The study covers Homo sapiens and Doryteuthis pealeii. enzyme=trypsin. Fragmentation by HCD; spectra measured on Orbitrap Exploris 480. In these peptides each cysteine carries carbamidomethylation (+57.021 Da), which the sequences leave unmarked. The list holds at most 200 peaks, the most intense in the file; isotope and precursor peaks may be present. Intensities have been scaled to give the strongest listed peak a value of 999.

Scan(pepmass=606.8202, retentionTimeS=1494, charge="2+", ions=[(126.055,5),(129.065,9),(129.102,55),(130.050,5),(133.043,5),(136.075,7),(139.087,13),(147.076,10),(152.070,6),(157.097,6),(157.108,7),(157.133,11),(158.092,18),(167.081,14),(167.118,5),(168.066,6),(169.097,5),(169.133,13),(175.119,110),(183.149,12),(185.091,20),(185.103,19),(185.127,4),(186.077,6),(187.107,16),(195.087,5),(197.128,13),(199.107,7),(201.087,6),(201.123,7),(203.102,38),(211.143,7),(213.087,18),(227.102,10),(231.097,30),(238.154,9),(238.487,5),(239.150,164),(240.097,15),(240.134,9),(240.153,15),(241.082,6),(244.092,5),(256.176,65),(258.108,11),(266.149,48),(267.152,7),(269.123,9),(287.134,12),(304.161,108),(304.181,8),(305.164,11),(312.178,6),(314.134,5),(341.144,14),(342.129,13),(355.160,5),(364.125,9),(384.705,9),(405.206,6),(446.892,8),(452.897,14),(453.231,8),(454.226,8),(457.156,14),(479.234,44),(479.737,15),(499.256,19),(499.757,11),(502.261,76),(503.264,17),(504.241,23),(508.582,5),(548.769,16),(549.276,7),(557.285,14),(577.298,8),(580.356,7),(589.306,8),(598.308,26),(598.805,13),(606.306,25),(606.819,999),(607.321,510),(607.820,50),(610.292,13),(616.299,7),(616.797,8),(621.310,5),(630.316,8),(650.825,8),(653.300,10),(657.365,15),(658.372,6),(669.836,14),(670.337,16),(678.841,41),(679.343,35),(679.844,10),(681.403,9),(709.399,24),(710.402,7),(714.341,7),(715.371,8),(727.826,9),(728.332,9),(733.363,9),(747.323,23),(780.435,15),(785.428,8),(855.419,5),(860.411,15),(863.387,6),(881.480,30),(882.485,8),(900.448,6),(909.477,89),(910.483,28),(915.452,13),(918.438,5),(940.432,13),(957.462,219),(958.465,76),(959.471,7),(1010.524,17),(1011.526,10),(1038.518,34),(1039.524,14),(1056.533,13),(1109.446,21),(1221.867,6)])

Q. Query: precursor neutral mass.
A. Result 1211.626 Da; calc: (m/z − 1.00728) × 2.

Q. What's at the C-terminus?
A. Arginine, i.e. R.

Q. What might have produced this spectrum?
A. VRPLNEAEER, high

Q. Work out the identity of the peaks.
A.
157.108 → y1-H2O
158.092 → y1-NH3
175.119 → y1
183.149 → internal PL-CO
201.087 → internal EA
211.143 → internal PL
239.150 → b2-NH3
240.153 → b2-NH3+i
244.092 → internal NE
256.176 → b2
287.134 → y2-NH3
304.161 → y2
305.164 → y2+i
454.226 → internal PLNE
479.234 → y8^2
479.737 → y8^2+i
504.241 → y4
548.769 → y9-NH3^2
549.276 → y9-NH3^2+i
557.285 → y9^2
580.356 → b5
598.308 → prec-NH3^2
598.805 → prec-NH3^2+i
606.819 → prec^2
607.321 → prec^2+i
607.820 → prec^2+2i
681.403 → a6
709.399 → b6
710.402 → b6+i
747.323 → y6
780.435 → b7
860.411 → y7
881.480 → a8
882.485 → a8+i
909.477 → b8
910.483 → b8+i
940.432 → y8-NH3
957.462 → y8
958.465 → y8+i
959.471 → y8+2i
1010.524 → a9
1011.526 → a9+i
1038.518 → b9
1039.524 → b9+i

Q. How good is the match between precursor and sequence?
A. The theoretical m/z is 606.8202, which gives an error of 0.0 ppm.

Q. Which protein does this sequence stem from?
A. Kinesin heavy chain (P21613, Doryteuthis pealeii), residues 15 to 24.

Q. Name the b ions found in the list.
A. b2, b5, b6, b7, b8 and b9.

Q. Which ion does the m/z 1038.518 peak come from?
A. m/z 1038.518 is labelled b9, which refers to the first 9 residues (VRPLNEAEE), charge 1+.